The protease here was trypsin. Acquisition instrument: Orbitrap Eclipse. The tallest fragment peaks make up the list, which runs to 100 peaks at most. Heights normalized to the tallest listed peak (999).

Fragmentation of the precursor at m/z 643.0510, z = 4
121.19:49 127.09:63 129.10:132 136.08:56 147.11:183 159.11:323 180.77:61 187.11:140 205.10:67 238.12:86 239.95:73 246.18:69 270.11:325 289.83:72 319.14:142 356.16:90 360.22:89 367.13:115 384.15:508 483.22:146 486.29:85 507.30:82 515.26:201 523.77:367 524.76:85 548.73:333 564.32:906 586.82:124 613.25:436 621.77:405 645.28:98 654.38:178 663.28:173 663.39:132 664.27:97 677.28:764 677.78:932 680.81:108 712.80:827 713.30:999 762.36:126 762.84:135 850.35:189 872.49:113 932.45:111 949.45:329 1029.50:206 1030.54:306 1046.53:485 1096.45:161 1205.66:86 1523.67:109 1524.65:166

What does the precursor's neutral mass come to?
First m/z − 1.00728, then × 4: 2568.175 Da.

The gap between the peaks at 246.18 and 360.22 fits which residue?
The residue matching the gap of 114.04 is asparagine (N), residue mass 114.04.

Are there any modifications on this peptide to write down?
Yes. To report: oxidation on M9.

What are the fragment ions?
129.10: y1-H2O | 147.11: y1 | 159.11: a2 | 187.11: b2 | 205.10: internal GF | 246.18: y2 | 270.11: internal PGD | 319.14: internal GFN | 360.22: y3 | 384.15: internal PGDN | 483.22: internal PGDNV | 507.30: y4 | 515.26: y10-NH3++ | 523.77: y10++ | 548.73: b9++ | 564.32: y5 | 613.25: b10++ | 677.28: b11++ | 677.78: b11++ M+1 | 712.80: b12++ | 713.30: b12++ M+1 | 850.35: b7 | 932.45: y9-NH3 | 1029.50: y10-NH3 | 1046.53: y10 | 1096.45: b9 | 1523.67: b13

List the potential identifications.
SVEMHHEVM[+15.9949]EQAVPGDNVGFNVK [85%]; SVEM[+15.9949]HHEVMEQAVPGDNVGFNVK [10%]
These differ only in where the modification sits.

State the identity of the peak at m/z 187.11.
For m/z 187.11, the assignment is b2: the first 2 residues (SV), charge 1+.

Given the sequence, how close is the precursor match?
Error in ppm: +0.5 (calculated m/z 643.0507).